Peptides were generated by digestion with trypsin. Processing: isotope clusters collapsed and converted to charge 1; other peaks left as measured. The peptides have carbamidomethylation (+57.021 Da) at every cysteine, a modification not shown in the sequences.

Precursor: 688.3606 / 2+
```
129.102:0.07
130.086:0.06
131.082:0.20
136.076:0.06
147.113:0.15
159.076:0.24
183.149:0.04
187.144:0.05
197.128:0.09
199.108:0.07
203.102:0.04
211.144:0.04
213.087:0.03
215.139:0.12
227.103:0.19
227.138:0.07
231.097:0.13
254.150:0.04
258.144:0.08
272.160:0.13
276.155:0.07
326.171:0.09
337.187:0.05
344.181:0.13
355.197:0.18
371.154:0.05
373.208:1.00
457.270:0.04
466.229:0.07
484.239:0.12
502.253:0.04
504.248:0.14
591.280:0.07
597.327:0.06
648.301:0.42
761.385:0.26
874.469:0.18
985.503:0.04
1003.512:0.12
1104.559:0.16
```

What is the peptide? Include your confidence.
SALTELLGSMPEK [99%]

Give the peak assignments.
y1-H2O at 129.102; y1-NH3 at 130.086; a2 at 131.082; y1 at 147.113; b2 at 159.076; internal LT-CO at 187.144; internal LT-H2O at 197.128; internal PE-CO at 199.108; internal TE-CO at 203.102; internal TE-H2O at 213.087; internal LT at 215.139; internal PE at 227.103; internal TE at 231.097; b3-H2O at 254.150; y2-H2O at 258.144; b3 at 272.160; y2 at 276.155; internal LTE-H2O at 326.171; internal LTE at 344.181; b4-H2O at 355.197; b4 at 373.208; b5-H2O at 484.239; b5 at 502.253; y4 at 504.248; y5 at 591.280; b6-H2O at 597.327; y6 at 648.301; y7 at 761.385; y8 at 874.469; b10-H2O at 985.503; b10 at 1003.512; y10 at 1104.559

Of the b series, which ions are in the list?
b2, b3, b4, b5 and b10.

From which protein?
DNA repair protein RAD50 (LOC118268905, A0A9R0E989, Spodoptera frugiperda), residues 562 to 574.